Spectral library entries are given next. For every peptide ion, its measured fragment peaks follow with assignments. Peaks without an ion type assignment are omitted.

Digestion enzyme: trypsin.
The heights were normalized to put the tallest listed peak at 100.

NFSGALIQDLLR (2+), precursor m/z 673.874
120.081 52 imm F
234.124 53 a(2)
262.119 18 b(2)
401.291 12 y(3)
644.360 29 y(5)
757.457 41 y(6)
870.548 36 y(7)
941.577 12 y(8)
998.605 47 y(9)
1085.629 100 y(10)
Confidence: very high

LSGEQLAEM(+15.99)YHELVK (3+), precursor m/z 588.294
101.070 36 imm Q
102.053 21 imm E
110.070 12 imm H
130.084 43 y(1)-NH3
145.060 16 int(SG)
147.110 59 y(1)
173.128 81 a(2)
201.120 58 b(2)
242.150 11 int(QL)
274.104 29 int(SGE)
315.130 41 int(GEQ)
402.164 28 int(SGEQ)
488.312 18 y(4)
515.251 23 b(5)
543.259 21 int(YHEL)
624.820 17 y(10)++
625.368 31 y(5)
788.430 34 y(6)
871.463 25 y(7)-CH4SO
935.462 29 y(7)
1000.509 35 y(8)-CH4SO
1046.497 13 y(8)-H2O
1064.505 57 y(8)
1071.546 69 y(9)-CH4SO
1135.544 100 y(9)
1184.631 24 y(10)-CH4SO
1248.630 43 y(10)
1358.662 56 y(11)-H2O
1376.693 11 y(11)
1498.761 11 y(13)-CH4SO
1562.766 20 y(13)
1632.767 14 y(14)-NH3
1649.778 41 y(14)
Confidence: very high